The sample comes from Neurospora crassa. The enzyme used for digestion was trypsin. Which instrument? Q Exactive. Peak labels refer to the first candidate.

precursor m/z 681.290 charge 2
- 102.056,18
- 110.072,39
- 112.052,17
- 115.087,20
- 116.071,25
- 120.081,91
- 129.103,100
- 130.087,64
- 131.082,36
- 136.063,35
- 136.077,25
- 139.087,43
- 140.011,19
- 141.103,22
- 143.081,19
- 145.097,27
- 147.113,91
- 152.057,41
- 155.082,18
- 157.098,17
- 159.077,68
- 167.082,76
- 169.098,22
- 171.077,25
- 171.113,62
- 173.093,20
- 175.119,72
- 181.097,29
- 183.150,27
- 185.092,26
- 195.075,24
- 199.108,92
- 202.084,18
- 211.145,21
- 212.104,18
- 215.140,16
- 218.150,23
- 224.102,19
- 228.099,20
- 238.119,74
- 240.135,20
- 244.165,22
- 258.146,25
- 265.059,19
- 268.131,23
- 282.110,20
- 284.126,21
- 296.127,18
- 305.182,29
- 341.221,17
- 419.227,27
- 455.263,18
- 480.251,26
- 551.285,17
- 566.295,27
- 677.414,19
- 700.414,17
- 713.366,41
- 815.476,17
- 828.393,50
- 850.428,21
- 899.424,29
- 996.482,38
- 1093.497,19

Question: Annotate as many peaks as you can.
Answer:
- 147.11: y1
- 218.15: y2
- 305.18: y3
- 419.23: y4
- 566.30: y5
- 713.37: y6
- 828.39: y7
- 899.42: y8
- 996.48: y9
- 199.11: b2
- 129.10: y1-H2O
- 130.09: y1-NH3
- 181.10: b2-H2O
- 268.13: b3-H3PO4
- 171.11: a2
- 284.13: internal PAD
- 120.08: imm. F

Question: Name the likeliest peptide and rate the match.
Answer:
1) TPS(ph)PADFFNSAK: 90%
2) T(ph)PSPADFFNSAK: 5%
Localization is not certain.